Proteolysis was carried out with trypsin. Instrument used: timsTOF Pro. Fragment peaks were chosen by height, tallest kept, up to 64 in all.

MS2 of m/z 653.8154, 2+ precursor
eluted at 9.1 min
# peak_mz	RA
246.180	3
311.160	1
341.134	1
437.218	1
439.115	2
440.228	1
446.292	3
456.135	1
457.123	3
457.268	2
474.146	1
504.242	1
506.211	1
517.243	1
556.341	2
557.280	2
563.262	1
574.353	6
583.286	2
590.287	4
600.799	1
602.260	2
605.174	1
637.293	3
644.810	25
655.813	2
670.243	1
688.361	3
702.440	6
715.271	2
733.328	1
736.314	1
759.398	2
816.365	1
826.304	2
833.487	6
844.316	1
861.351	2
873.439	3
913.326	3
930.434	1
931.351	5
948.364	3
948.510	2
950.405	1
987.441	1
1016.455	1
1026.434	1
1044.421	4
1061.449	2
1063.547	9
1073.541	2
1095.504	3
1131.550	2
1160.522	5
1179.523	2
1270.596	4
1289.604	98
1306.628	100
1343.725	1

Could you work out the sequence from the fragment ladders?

Precursor m/z = 653.8154, charge = 2+, neutral mass = 1305.616 Da.

y ions in order from the C-terminus, measured from water plus a proton (19.018):
y2 246.180: +227.162 = maybe K + V; order not shown
y4 446.292: +200.112 = maybe L/I + S, or T + V; order not shown
y5 574.353: +128.061 = Q
y6 702.440: +128.087 = K
y7 833.487: +131.047 = M
y8 948.510: +115.023 = D
y9 1063.547: +115.037 = D
From the final y ion to the full peptide (MH+): 243.08 = maybe D + Q, or E + N; order not shown

The b ladder begins at 1.007 (a proton) and is read from the N-terminus:
b 474.146: +473.139 = a gap, not read here
b 605.174: +131.028 = M
b 948.364: +343.190 = a gap, not read here
b 1061.449: +113.085 = L/I
b 1160.522: +99.073 = V
Interval from the last b ion to the full peptide (MH+ less H2O): 128.09 = K

b 948.364 plus y 446.292 differs from the neutral mass plus two protons by 87.03 = S

That gives {243.08}DDMKQSLVK; these steps do not settle the rest. Mass does not tell L from I, so L stands for either.

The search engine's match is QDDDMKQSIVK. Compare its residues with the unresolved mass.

Gap 243.08 -> QD (243.086)
Whole peptide: calculated 1305.623 Da, measured 1305.616.

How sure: 99%
Peak annotations: y2 at 246.180 | y4 at 446.292 | b4-18 at 456.135 | b4-17 at 457.123 | b4 at 474.146 | y5-18 at 556.341 | y5 at 574.353 | b5 at 605.174 | precursor-18^2+ at 644.810 | y6 at 702.440 | b6-18 at 715.271 | y7 at 833.487 | b7-17 at 844.316 | b7 at 861.351 | b8-17 at 931.351 | b8 at 948.364 | y8 at 948.510 | b9-17 at 1044.421 | b9 at 1061.449 | y9 at 1063.547 | b10 at 1160.522 | precursor at 1306.628